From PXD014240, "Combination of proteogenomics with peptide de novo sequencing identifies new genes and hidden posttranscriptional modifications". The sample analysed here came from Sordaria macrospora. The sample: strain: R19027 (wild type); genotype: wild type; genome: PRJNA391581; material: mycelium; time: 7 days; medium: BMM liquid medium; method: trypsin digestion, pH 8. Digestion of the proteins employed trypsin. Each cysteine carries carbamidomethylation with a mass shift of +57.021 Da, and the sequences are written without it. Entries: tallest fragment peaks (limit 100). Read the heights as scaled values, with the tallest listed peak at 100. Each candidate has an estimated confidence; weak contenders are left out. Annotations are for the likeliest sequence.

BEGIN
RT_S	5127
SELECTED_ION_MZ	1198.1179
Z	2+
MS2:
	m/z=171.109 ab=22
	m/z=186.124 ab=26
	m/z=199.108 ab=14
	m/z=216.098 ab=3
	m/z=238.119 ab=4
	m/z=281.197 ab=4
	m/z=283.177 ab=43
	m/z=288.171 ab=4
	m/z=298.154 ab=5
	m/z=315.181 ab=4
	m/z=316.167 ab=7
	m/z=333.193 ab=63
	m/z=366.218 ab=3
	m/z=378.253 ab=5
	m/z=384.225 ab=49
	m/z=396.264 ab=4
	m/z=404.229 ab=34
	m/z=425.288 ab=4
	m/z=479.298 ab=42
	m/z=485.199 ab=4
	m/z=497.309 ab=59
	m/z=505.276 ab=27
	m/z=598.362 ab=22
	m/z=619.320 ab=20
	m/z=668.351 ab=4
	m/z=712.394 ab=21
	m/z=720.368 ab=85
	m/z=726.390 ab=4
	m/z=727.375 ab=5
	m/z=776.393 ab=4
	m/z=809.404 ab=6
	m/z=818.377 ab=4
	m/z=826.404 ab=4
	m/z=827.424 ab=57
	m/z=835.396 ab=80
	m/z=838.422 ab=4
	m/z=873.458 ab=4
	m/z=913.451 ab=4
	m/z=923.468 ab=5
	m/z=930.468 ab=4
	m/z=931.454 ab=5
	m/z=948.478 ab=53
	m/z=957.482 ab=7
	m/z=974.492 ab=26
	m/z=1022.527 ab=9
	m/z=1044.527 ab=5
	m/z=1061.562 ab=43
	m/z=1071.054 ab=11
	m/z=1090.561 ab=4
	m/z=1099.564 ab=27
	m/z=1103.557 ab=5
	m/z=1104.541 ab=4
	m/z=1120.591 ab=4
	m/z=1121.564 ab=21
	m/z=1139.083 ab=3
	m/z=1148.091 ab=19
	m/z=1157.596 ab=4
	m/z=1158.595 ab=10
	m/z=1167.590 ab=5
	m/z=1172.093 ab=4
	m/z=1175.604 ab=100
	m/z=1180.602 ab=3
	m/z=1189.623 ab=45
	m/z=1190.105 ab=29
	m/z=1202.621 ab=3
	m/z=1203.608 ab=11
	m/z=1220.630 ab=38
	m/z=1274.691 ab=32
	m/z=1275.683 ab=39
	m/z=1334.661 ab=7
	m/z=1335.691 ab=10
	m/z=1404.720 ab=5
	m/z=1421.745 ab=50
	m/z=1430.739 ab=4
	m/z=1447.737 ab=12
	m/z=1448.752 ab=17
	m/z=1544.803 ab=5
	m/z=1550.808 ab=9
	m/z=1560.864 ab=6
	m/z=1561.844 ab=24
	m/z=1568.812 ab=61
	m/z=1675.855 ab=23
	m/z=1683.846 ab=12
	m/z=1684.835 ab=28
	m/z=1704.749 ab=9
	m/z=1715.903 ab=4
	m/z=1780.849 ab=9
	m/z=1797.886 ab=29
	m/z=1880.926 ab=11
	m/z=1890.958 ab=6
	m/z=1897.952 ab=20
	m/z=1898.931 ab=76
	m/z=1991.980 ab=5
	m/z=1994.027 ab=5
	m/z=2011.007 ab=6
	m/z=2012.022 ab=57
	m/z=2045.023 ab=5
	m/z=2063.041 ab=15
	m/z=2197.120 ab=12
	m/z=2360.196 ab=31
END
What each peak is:
ion	m/z
y2 +WK	333.193
y3 +A	404.229
y4 +T	505.276
y5 +N	619.320
y6 +T	720.368
y7 +D	835.396
y8 +L	948.478
y9 +L	1061.562
y10 +N	1175.604
y12 +FV	1421.745
y13 +F	1568.812
y14 +D	1683.846
y15 +N	1797.886
y16 +T	1898.931
y17 +L	2012.022
y19 +GK	2197.120
b2 +TP	199.108
b4 +GK	384.225
b5 +L	497.309
b6 +T	598.362
b7 +N	712.394
b8 +D	827.424
b9 +F	974.492
b10 +F	1121.564
b11 +V	1220.630
b12 +N	1334.661
b15 +LLD	1675.855
b17 +TN	1890.958
b19 +TA	2063.041
y2-18	315.181
y2-17	316.167
y7-17	818.377
y8-18	930.468
y8-17	931.454
y9-17	1044.527
y10-18	1157.596
y12-17	1404.720
y13-18	1550.808
y13-17^2	776.393
y15-17	1780.849
y16-18	1880.926
y19-17^2	1090.561
y20-17^2	1139.083
b3-18	238.119
b4-18	366.218
b5-18	479.298
b10-18	1103.557
b10-17	1104.541
b11-18	1202.621
b11-17	1203.608
b13-17	1430.739
b19-18	2045.023
int(GK)	186.124
int(TN)	216.098
int(PGK)	283.177
int(PGKL)	396.264
ID: TPGKLTNDFFVNLLDTNTAWK
Certainty: 0.99
Modified residues: none
Formula: C110H167N27O33
Calculated mass: 2394.2220 Da
Error: -0.3 ppm
Share of listed intensity explained: 73%
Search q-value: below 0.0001
Taxon: Sordaria macrospora
Neutral mass: 2394.221 Da
Order not fixed by the main ion series: T1-P2, G3-K4, W20-K21